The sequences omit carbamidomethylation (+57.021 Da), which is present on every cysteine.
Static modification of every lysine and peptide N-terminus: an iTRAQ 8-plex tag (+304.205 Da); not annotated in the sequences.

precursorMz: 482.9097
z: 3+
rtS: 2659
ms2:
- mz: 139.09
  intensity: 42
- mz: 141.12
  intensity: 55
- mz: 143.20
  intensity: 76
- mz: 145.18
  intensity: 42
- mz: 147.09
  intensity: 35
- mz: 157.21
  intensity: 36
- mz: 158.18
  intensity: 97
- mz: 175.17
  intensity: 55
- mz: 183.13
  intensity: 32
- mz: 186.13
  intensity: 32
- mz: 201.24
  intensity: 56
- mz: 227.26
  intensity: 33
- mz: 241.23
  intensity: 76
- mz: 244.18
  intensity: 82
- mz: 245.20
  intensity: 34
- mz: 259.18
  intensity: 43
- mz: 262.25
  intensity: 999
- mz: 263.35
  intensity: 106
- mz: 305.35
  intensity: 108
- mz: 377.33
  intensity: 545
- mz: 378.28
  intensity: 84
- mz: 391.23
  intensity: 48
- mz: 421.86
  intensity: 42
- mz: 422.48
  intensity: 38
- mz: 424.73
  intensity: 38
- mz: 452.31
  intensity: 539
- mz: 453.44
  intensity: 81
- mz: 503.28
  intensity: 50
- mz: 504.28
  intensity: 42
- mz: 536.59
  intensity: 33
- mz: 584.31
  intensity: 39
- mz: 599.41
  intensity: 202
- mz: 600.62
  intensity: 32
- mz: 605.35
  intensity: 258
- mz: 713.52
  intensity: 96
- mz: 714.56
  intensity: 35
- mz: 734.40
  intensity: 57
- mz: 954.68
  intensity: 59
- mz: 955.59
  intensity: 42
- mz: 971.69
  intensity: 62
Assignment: FFNEEVDSR
Assignment confidence: near certain
Other candidates: -
Calculated monoisotopic mass: 1445.7094 Da | Bond coverage: 8 of 8 | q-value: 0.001 | From protein: Complex I assembly factor ACAD9, mitochondrial (Acad9, B1WC61) | Position in protein: 81-89 | Residues the ladder does not order: none
Fragment assignments:
175.17  y1+
262.25  y2+
377.33  y3+
605.35  y5+
734.40  y6+
424.73  y7++
452.31  b1+
599.41  b2+
713.52  b3+
421.86  b4++
971.69  b5+
157.21  y1-H2O+
158.18  y1-NH3+
244.18  y2-H2O+
584.31  b7-H2O++
378.28  y3+ isotope
453.44  b1+ isotope
714.56  b3+ isotope

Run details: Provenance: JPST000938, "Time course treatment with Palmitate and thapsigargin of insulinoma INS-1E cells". The specimen is from Rattus rattus. Recorded for this sample: material: INS-1E insulinoma cells; strain: INS-1E. Enzyme used for proteolysis: trypsin. Recorded with CID fragmentation (instrument: LTQ Orbitrap Velos). Fragments were measured at unit resolution, so match them within 0.5 m/z.